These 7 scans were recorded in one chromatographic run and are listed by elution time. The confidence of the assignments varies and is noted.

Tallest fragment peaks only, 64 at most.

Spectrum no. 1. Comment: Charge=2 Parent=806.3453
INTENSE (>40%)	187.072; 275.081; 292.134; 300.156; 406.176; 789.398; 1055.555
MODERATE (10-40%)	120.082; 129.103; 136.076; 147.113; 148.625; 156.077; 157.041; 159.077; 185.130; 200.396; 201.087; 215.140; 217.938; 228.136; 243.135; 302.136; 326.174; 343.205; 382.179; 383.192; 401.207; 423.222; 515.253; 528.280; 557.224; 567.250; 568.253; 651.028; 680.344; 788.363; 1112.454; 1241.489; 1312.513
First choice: GEIAEDSGDDAEFEK - 85%; alternatively something else - 15%
Monoisotopic mass: 1610.6584 Da
Observed mass: 1610.676 Da
Peaks accounted for:
147.113 y1
423.222 y3
1112.454 y10
1241.489 y11
1312.513 y12
187.072 b2
300.156 b3
129.103 y1-H2O
159.077 a2
120.082 Imm-F

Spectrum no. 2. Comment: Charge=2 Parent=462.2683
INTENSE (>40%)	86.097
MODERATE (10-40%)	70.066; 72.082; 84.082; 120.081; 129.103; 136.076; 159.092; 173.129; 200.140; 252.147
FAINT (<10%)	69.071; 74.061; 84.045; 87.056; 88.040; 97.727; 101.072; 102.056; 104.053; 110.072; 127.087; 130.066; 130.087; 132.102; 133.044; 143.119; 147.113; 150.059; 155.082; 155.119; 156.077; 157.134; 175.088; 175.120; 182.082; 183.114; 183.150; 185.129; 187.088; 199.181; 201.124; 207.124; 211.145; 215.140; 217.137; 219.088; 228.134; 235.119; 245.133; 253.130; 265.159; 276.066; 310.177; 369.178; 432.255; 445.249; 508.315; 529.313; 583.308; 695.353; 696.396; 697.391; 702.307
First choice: unidentified
Observed mass: 922.522 Da

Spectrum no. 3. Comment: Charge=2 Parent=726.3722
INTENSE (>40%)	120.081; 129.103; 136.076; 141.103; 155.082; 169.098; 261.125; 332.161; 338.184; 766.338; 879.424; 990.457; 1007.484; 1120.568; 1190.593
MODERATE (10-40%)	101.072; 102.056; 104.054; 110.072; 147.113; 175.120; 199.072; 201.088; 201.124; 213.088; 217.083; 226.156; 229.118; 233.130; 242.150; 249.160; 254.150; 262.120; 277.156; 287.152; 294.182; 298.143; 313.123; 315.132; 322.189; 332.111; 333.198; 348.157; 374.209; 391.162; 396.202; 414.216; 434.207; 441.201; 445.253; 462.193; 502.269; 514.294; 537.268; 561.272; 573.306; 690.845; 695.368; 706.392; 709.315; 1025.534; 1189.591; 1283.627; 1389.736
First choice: M(ox)LAIQEEAVEFR - 70%; alternatively something else - 30%
Observed mass: 1450.730 Da
Peaks accounted for:
175.120 y1
322.189 y2
879.424 y7
1007.484 y8
1120.568 y9
261.125 b2
332.161 b3
445.253 b4
573.306 b5
434.207 y3-NH3
990.457 y8-NH3
233.130 a2
101.072 Imm-Q
102.056 Imm-E
104.054 Imm-M
120.081 Imm-F

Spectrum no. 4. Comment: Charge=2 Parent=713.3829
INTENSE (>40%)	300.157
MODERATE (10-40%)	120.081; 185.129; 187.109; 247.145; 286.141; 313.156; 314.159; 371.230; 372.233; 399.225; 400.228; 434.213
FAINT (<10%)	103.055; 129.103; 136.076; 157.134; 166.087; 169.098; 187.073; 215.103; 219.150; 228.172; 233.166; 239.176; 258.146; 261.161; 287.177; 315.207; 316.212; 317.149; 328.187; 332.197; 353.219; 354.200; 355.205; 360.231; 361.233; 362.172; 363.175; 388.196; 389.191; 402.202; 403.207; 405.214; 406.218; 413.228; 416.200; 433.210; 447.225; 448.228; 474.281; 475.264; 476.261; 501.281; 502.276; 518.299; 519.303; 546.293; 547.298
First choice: KSRSSQSFLTER - 30%; alternatively something else - 70%
Observed mass: 1424.751 Da
Peaks accounted for:
405.214 y3
518.299 y4
372.233 b3
546.293 b5
355.205 b3-NH3
502.276 b9-H2O²⁺
120.081 Imm-F

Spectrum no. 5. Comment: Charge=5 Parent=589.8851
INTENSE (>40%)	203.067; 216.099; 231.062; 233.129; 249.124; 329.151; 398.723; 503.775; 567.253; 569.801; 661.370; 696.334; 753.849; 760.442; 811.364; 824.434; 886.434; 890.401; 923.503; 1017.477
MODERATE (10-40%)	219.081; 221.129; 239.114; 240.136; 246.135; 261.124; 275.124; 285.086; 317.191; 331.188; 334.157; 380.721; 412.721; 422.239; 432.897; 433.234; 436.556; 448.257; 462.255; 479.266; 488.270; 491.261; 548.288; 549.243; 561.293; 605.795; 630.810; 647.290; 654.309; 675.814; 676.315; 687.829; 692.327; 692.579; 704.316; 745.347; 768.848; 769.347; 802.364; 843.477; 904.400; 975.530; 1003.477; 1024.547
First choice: none found
Observed mass: 2944.389 Da

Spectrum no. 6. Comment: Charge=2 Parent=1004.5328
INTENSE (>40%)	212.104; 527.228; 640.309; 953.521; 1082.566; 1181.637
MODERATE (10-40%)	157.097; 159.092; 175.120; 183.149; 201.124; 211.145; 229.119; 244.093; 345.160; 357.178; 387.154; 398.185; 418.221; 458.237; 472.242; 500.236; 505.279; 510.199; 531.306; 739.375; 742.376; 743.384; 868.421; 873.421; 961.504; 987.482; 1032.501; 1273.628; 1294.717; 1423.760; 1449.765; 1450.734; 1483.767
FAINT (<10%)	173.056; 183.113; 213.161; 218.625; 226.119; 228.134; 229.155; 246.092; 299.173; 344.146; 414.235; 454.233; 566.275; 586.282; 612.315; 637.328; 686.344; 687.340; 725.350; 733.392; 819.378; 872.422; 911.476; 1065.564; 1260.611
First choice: unidentified
Observed mass: 2007.051 Da

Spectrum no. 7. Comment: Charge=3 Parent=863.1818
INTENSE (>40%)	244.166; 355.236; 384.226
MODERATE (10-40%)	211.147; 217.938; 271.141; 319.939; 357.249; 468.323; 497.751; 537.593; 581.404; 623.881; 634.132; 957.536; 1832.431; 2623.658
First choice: LLQILSPILNPSLVEIWDSVIPK - 90%
Monoisotopic mass: 2586.5037 Da
Observed mass: 2586.524 Da
Peaks accounted for:
244.166 y2
357.249 y3
957.536 y8
355.236 b3
468.323 b4
581.404 b5

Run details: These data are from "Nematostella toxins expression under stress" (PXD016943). The material is from Nematostella vectensis. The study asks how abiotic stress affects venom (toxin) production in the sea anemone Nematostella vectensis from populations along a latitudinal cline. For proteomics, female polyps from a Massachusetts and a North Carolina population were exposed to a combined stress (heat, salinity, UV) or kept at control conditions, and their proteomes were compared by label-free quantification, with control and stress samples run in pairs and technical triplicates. Three female polyps per tube frozen in liquid nitrogen, lysed in 8 M urea/400 mM ammonium bicarbonate, centrifuged, BCA assay; 10 µg protein analysed by LC-MS/MS on Q Exactive Plus, label-free quantification, technical triplicates. Sample details: material: whole polyps (3 females pooled); strain: North Carolina population; treatment: control (20 °C, normal conditions). Digest: trypsin. Fragmented by HCD.